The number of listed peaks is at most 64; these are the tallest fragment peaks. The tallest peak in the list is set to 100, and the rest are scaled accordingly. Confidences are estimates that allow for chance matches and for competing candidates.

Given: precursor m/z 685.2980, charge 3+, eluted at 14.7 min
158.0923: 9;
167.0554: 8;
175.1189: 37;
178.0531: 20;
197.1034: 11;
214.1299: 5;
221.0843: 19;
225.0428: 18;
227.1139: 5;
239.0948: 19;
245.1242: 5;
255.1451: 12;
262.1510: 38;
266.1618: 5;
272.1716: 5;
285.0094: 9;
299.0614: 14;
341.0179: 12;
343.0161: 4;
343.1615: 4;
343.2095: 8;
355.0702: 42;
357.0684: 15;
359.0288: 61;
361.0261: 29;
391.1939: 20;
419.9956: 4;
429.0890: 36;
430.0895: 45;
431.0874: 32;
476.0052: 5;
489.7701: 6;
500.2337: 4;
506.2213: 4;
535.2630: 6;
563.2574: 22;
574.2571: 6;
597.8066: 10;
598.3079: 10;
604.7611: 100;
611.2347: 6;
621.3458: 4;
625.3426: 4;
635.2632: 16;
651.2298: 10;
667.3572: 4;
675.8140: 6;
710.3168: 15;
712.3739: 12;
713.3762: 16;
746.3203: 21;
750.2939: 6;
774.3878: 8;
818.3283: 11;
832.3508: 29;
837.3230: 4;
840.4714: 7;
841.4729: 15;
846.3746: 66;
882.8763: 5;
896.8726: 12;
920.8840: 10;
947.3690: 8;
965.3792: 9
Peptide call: GRGYEPADSRQSDEDESR, very high, 99%
Modifications: none
Elemental formula: C80H124N28O36
Precursor mass error: -0.6 ppm
Intensity explained: 44%
Cleavages seen: 11 of 17
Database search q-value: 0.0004
Ions assigned:
158.0923: 9 y(1)-NH3;
167.0554: 8 n/a;
175.1189: 37 y(1);
178.0531: 20 n/a;
197.1034: 11 b(2)-NH3;
214.1299: 5 b(2);
221.0843: 19 n/a;
225.0428: 18 n/a;
227.1139: 5 n/a;
239.0948: 19 n/a;
245.1242: 5 y(2)-NH3;
255.1451: 12 n/a;
262.1510: 38 y(2);
266.1618: 5 n/a;
272.1716: 5 n/a;
285.0094: 9 n/a;
299.0614: 14 n/a;
341.0179: 12 n/a;
343.0161: 4 n/a;
343.1615: 4 n/a;
343.2095: 8 n/a;
355.0702: 42 n/a;
357.0684: 15 n/a;
359.0288: 61 n/a;
361.0261: 29 n/a;
391.1939: 20 y(3);
419.9956: 4 n/a;
429.0890: 36 n/a;
430.0895: 45 n/a;
431.0874: 32 n/a;
476.0052: 5 n/a;
489.7701: 6 n/a;
500.2337: 4 n/a;
506.2213: 4 y(4);
535.2630: 6 a(5);
563.2574: 22 b(5);
574.2571: 6 n/a;
597.8066: 10 n/a;
598.3079: 10 n/a;
604.7611: 100 y(10)^2;
611.2347: 6 n/a;
621.3458: 4 n/a;
625.3426: 4 n/a;
635.2632: 16 y(5);
651.2298: 10 n/a;
667.3572: 4 n/a;
675.8140: 6 n/a;
710.3168: 15 b(13)^2;
712.3739: 12 n/a;
713.3762: 16 n/a;
746.3203: 21 y(13)^2;
750.2939: 6 y(6);
774.3878: 8 n/a;
818.3283: 11 n/a;
832.3508: 29 b(15)^2;
837.3230: 4 y(7);
840.4714: 7 n/a;
841.4729: 15 n/a;
846.3746: 66 b(8);
882.8763: 5 n/a;
896.8726: 12 b(16)^2;
920.8840: 10 y(16)^2;
947.3690: 8 y(8)-H2O;
965.3792: 9 y(8)

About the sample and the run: Proteins were subjected to digestion with trypsin. The mass spectrometer used was Orbitrap Fusion Lumos, with HCD as the fragmentation method.